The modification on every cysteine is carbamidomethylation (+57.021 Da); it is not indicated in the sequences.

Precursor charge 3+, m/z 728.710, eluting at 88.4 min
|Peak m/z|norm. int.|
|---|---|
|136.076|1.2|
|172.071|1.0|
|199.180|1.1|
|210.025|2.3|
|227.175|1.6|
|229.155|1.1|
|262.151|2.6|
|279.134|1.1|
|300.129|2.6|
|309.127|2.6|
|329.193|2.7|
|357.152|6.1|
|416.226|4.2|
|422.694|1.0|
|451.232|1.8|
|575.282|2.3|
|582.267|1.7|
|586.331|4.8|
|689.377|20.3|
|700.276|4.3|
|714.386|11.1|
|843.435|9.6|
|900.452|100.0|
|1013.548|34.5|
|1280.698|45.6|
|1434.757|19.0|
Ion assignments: 329.193 (y3 +GPR), 416.226 (y4 +S), 586.331 (y6 +GI), 714.386 (y7 +Q), 843.435 (y8 +E), 900.452 (y9 +G), 1013.548 (y10 +I), 1280.698 (y13 +PGL), 689.377 (y14²⁺ +P), 1434.757 (y15 +G), 172.071 (b2 +[Carbamyl]-GA), 300.129 (b3 +Q), 357.152 (b4 +G), 582.267 (b7 +PAG), 199.180 (internal LI-CO), 227.175 (internal LI), 451.232 (internal PAGPAG)
ID: [Carbamyl]-GAQGPAGPAGPPGLIGEQGISGPR
Match probability: 85%
Close rivals: n/a
Mods: carbamylation on the N-terminus | Matched intensity: 94% | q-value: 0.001 | From protein: Collagen alpha-3(VI) chain (COL6A3, P12111) | Residues: 2228-2251 | Taxon: Homo sapiens | Precursor neutral mass: 2183.108 Da | Residues the ladder does not order: G1-A2, P5-G7, P8-A9, P12-L14, G19-I20, G22-R24

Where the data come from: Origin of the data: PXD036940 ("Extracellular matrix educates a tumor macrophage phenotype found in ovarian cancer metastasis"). Taxonomy: Homo sapiens. The proteins underwent trypsin digestion. Spectra from Q Exactive.